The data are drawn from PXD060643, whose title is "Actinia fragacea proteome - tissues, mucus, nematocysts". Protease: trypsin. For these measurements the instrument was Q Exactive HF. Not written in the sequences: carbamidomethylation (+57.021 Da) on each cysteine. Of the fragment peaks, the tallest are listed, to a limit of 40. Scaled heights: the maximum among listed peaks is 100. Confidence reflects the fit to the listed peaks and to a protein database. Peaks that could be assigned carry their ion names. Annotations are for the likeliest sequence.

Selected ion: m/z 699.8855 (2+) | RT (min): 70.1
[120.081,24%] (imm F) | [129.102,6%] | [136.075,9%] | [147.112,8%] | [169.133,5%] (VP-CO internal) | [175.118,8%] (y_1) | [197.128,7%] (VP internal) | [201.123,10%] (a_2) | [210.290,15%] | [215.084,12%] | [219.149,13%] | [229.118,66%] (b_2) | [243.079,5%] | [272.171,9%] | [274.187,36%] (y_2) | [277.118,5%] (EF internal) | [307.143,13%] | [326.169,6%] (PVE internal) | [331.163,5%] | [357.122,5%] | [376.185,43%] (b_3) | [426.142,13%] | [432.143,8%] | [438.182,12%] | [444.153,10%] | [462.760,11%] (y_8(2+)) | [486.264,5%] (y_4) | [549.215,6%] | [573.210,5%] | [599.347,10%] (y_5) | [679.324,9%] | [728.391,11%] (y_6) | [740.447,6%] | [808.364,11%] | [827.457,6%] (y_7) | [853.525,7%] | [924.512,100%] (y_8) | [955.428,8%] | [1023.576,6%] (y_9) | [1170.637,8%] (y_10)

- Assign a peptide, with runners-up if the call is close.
  VEFVPVELPDVR
Confidence in the match: 99%

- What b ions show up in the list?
  b2 and b3.

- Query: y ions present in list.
  y1, y2, y4, y5, y6, y7, y8, y9 and y10.

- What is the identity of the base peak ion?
  The identity of the m/z 924.512 peak is y_8: the last 8 residues (PVELPDVR), charge 1+.

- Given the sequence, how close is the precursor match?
  The m/z calculates to 699.8850, so the error is +0.7 ppm.